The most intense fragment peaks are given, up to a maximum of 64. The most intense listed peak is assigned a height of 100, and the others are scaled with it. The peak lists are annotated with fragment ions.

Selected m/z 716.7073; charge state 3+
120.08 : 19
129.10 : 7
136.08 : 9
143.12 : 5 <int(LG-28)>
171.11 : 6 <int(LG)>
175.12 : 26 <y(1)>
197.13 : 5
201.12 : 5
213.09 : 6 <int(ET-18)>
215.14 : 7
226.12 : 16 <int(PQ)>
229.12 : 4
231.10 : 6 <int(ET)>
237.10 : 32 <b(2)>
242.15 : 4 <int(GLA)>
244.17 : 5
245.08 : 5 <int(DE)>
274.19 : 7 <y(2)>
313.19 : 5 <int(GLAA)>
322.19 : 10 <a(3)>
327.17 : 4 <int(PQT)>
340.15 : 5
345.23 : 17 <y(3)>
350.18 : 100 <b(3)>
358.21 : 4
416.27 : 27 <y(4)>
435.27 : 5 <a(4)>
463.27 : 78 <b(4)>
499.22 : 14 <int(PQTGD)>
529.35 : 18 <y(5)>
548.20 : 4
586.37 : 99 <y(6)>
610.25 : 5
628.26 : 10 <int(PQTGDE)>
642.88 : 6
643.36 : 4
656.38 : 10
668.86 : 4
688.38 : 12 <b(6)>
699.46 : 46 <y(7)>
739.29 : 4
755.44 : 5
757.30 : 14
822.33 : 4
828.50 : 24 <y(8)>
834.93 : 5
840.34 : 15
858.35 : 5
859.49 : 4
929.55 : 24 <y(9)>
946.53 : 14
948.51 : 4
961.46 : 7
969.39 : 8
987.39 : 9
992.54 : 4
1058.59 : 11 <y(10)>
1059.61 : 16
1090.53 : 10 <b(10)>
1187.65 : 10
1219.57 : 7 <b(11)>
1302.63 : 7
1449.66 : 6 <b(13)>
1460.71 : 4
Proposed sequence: [Acetyl]-GHLIPQTGDEETELGLAAVR
Posterior probability: 99%
Calculated monoisotopic mass: 2147.0859 Da; Precursor mass error: +6.6 ppm; Bonds covered: 14 of 19; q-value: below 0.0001; Source protein: Indole glucosinolate O-methyltransferase 5 (IGMT5, Q9SRD4); Location: 2-21; Taxon: Arabidopsis thaliana; Residues whose order the peaks leave open: G1-H2, P5-Q6, T7-E10

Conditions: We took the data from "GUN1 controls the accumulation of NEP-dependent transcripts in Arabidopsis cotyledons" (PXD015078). The biological source of the sample is Arabidopsis thaliana. Recorded for this sample: strain: Col-0; genotype: wild type; material: seedlings (cotyledons); treatment: lincomycin; time: 6 days after sowing; extract: soluble protein fraction. Protein digestion was performed with trypsin. Recorded on Q Exactive.